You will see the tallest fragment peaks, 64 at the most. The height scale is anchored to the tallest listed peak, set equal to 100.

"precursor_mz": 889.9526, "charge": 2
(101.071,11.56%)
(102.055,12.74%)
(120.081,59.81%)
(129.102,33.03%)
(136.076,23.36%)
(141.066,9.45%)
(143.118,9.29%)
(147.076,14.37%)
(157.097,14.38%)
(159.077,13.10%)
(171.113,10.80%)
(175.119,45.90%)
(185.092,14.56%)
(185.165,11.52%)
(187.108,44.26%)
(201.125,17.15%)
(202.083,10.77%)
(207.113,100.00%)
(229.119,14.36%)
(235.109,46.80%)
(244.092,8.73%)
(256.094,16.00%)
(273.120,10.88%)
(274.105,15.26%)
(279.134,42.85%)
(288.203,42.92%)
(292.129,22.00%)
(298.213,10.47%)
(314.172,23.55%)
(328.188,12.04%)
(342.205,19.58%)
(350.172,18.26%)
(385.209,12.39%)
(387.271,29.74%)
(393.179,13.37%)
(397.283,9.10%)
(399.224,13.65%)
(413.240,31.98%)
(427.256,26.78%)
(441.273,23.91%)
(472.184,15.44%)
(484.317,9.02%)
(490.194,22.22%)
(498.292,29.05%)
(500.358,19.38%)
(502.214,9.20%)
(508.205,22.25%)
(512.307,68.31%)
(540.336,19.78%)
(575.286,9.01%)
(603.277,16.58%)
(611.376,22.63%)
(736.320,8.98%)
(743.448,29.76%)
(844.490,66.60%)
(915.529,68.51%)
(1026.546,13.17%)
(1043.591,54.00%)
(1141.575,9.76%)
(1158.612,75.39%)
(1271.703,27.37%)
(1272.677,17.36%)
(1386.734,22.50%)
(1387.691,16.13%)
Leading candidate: SFGTDLDQATNELVIR
Match confidence: 0.99
Also possible: none
Modifications: none; Elemental formula: C76H123N21O28; Matched intensity: 60%; Bonds covered: 13 of 15; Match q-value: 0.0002; Residues the ladder does not order: S1-F2, N11-E12
Marked peaks: y1 +R 175.12, y2 +I 288.20, y3 +V 387.27, y4 +L 500.36, y6 +NE 743.45, y7 +T 844.49, y8 +A 915.53, y9 +Q 1043.59, y10 +D 1158.61, y11 +L 1271.70, y12 +D 1386.73, b2 +SF 235.11, b3 +G 292.13, b4 +T 393.18, b5 +D 508.21, b7 +LD 736.32, y9-17 1026.55, y10-17 1141.58, b5-18 490.19, b6-18 603.28, a2 207.11, int(GT-18) 141.07, int(GT) 159.08, int(DL-28) 201.13, int(DL) 229.12, int(DQ) 244.09, int(GTD-18) 256.09, int(GTD) 274.11, int(ELV) 342.21, imm(Q) 101.07, imm(E) 102.06, imm(F) 120.08

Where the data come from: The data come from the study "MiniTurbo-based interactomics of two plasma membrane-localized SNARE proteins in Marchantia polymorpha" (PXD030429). Sample organism: Marchantia polymorpha. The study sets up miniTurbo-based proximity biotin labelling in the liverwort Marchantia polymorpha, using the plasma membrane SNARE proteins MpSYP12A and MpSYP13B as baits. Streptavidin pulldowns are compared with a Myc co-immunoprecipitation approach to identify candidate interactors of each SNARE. Proteins were cut into peptides with trypsin. Acquisition: HCD on Q Exactive.